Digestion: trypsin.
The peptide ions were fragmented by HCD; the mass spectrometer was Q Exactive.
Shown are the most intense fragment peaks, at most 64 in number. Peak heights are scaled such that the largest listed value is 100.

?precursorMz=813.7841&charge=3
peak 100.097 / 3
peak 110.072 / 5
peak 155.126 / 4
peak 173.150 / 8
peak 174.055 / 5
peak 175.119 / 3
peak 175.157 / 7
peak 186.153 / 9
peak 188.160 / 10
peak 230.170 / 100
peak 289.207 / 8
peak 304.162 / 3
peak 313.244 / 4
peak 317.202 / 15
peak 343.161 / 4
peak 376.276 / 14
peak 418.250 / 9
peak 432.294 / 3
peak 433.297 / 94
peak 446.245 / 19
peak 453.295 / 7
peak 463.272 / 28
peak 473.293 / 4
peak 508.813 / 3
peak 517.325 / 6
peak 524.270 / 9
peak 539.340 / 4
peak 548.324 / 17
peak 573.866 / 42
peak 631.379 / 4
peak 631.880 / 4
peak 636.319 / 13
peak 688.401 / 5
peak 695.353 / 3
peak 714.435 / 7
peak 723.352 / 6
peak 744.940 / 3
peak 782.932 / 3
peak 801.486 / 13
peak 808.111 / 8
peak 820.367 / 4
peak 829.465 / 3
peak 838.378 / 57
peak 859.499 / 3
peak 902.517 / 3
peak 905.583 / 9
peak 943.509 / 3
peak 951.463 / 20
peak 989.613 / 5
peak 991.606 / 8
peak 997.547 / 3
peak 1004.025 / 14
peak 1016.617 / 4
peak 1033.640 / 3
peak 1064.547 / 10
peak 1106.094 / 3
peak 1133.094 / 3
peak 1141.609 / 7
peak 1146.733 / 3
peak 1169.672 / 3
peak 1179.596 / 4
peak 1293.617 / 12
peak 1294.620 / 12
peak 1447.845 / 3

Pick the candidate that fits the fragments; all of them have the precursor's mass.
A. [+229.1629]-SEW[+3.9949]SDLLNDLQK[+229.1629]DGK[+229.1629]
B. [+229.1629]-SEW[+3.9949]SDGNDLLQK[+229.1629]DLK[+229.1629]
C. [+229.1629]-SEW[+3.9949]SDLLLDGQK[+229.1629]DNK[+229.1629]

Select A ([+229.1629]-SEW[+3.9949]SDLLNDLQK[+229.1629]DGK[+229.1629]).

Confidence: good, 90%
Matched peaks:
- cleaved tag, 230.170
- y2, 433.297
- b5, 838.378
- y6++, 573.866
- b6, 951.463
- b2, 446.245
- y3, 548.324
- b1, 317.202
- y1, 376.276
- b13++, 1004.025
- b3, 636.319
- y10++, 801.486
- b9 isotope, 1294.620
- b9, 1293.617
- b7, 1064.547
- a2, 418.250
- y4, 905.583
- p-NH3+++, 808.111
- a1, 289.207
- y4++, 453.295
- int DLQK[+229.1629], 714.435
- y5++, 517.325
- b4, 723.352
- y8++, 688.401
- y7++ isotope, 631.880
- y7++, 631.379
- b5-H2O, 820.367
- int K[+229.1629]D, 473.293
- y5-NH3, 1016.617
- int LND, 343.161
- y6, 1146.733
- y12++, 902.517
- y5-NH3++, 508.813
- a4, 695.353
- y9++, 744.940
- y5, 1033.640
- y13++, 997.547